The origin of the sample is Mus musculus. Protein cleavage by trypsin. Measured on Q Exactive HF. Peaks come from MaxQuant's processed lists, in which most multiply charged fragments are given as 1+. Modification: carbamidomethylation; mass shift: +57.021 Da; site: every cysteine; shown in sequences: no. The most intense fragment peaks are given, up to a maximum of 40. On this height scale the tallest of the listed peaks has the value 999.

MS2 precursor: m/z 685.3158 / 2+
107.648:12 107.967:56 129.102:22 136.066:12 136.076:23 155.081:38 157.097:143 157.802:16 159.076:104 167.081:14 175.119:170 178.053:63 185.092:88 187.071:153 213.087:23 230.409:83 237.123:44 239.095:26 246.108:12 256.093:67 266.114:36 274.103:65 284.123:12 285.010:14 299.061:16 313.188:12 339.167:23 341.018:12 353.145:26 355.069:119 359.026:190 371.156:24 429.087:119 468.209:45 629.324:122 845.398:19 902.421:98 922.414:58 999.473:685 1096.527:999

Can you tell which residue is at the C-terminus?
R = arginine.

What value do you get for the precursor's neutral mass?
Neutral mass = 2 × (m/z − 1.00728) = 1368.617 Da.

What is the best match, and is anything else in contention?
DASPPGSEPEIDR
How sure: very strong, 99%

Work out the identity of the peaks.
* 1096.527 = y10
* 999.473 = y9
* 175.119 = y1
* 187.071 = b2
* 157.097 = internal SP-CO
* 629.324 = y5
* 159.076 = a2
* 902.421 = y8
* 185.092 = internal SP
* 256.093 = b3-H2O
* 274.103 = b3
* 468.209 = b5
* 155.081 = internal PG
* 353.145 = b4-H2O
* 371.156 = b4
* 339.167 = internal SPPG
* 845.398 = y7
* 167.081 = internal SP-H2O
* 246.108 = a3

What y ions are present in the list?
y1, y5, y7, y8, y9 and y10.

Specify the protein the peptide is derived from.
Ott protein (Ott, Q62012), residues 382 to 394; the same sequence is also encoded elsewhere (other genes: 11).

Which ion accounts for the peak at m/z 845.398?
The ion at m/z 845.398 is y7, corresponding to the last 7 residues (SEPEIDR), charge 1+.